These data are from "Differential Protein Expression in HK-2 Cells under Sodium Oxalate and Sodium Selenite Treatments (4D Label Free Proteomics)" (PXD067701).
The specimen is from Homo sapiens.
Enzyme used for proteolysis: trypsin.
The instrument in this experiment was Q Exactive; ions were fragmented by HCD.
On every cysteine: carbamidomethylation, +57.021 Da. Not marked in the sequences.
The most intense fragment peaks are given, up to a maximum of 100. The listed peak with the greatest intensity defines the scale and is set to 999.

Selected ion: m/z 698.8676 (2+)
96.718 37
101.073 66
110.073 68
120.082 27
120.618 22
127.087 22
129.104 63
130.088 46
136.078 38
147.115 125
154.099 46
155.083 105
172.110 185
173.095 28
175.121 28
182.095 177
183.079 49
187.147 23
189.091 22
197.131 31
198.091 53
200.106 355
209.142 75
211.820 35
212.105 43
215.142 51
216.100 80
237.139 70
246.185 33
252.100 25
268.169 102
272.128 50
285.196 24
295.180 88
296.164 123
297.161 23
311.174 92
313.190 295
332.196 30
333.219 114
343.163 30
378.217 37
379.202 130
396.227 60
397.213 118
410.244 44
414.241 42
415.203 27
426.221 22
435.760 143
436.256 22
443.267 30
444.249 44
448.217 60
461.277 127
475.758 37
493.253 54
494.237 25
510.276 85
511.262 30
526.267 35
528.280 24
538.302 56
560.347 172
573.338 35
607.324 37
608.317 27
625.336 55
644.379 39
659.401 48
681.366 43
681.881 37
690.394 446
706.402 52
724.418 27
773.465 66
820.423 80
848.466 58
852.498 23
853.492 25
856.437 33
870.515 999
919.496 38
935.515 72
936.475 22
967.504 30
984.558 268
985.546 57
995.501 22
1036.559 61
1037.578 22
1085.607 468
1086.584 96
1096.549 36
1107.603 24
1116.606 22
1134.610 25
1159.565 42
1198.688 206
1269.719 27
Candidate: TSTATSGFAGAIGQK
Estimated confidence: good, 90%
Mods: none
Formula: C59H97N17O22
Calculated mass: 1395.6994 Da
Error: +15.2 ppm
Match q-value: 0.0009
Species: Homo sapiens
Neutral mass: 1395.721 Da
Peak annotations:
101.07,immonium Q
120.08,immonium F
129.10,y1-H2O
130.09,y1-NH3
147.12,y1
189.09,b2
272.13,b3-H2O
332.20,y3
343.16,b4-H2O
396.23,y8^2
510.28,y11-NH3^2
573.34,y6
644.38,y7
848.47,y9
935.52,y10
1036.56,y11
1107.60,y12